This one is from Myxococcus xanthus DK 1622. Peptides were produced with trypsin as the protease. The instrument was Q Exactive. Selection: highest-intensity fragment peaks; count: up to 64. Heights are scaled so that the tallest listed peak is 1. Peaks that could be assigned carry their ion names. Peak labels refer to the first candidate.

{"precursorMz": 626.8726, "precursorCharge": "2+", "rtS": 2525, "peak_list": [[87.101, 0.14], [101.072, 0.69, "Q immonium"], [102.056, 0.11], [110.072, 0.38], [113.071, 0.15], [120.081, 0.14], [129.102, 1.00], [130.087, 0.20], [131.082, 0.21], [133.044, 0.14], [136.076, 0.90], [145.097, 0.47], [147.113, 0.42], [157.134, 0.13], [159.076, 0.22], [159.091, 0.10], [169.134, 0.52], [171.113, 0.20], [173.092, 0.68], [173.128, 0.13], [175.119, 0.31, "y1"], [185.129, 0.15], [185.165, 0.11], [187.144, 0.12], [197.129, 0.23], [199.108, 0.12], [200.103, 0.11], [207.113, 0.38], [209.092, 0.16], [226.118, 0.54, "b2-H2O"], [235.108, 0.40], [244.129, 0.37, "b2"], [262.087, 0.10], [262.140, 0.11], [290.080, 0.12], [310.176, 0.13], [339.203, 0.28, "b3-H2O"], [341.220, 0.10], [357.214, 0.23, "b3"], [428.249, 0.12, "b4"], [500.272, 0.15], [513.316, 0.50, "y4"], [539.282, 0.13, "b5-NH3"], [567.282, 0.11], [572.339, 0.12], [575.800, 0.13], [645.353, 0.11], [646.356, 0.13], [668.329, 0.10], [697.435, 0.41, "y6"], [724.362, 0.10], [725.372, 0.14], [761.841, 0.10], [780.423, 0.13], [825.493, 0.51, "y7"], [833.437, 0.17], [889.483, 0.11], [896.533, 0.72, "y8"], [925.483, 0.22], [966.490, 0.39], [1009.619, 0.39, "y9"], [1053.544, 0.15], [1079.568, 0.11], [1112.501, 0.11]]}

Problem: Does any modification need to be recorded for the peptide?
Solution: No, nothing to report.

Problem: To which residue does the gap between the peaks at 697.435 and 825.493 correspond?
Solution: Observed 128.058, residue mass 128.059, matched to glutamine (Q).

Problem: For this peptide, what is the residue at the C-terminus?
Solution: It is arginine (R).

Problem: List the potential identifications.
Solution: DKLAQALPLQR
P(correct): 99%